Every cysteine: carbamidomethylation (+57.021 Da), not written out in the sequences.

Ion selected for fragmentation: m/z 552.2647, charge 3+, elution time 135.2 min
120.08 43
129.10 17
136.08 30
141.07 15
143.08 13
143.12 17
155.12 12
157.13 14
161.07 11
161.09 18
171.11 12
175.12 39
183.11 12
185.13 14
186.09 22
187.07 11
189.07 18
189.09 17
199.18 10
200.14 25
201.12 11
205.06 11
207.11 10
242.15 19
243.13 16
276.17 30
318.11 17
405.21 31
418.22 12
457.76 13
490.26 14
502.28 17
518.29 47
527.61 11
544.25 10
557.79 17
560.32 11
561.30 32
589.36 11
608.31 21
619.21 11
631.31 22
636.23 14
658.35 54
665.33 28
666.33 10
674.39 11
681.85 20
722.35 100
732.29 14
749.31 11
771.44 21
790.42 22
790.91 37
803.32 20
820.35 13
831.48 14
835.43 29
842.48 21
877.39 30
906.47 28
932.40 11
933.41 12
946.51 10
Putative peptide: ANETM(diox)GIALGM(ox)IETR [fairly high, 85%]
PTMs: dioxidation on M5 and oxidation on M11
Calculated monoisotopic mass: 1653.7702 Da
Precursor mass error: +1.2 ppm
Backbone bonds with an ion: 10 of 14
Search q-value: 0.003
Neutral mass: 1653.772 Da
Peaks accounted for:
y(1)+	175.12
b(2)+	186.09
GIA internal	242.15
y(2)+	276.17
y(3)+	405.21
y(7)++	418.22
y(4)+	518.29
b(6)-NH3+	619.21
b(6)+	636.23
y(6)-CH4SO+	658.35
y(5)+	665.33
y(6)+	722.35
b(7)-NH3+	732.29
b(7)+	749.31
y(7)-CH4SO+	771.44
b(8)-NH3+	803.32
b(8)+	820.35
y(7)+	835.43
y(8)-CH4SO+	842.48
y(8)+	906.47

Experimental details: The study examines how naturally resistant marine Synechococcus cyanobacteria resist infection by specialist and generalist cyanophages, and whether resistance acts outside the cell (blocking entry) or inside it (arrest during infection). Proteomics was run on cyanobacterial cultures infected with cyanophages, plus an uninfected culture. Sample details: organism: Synechococcus; treatment: uninfected. Protein cleavage by trypsin. Spectra were recorded on Q Exactive using HCD fragmentation.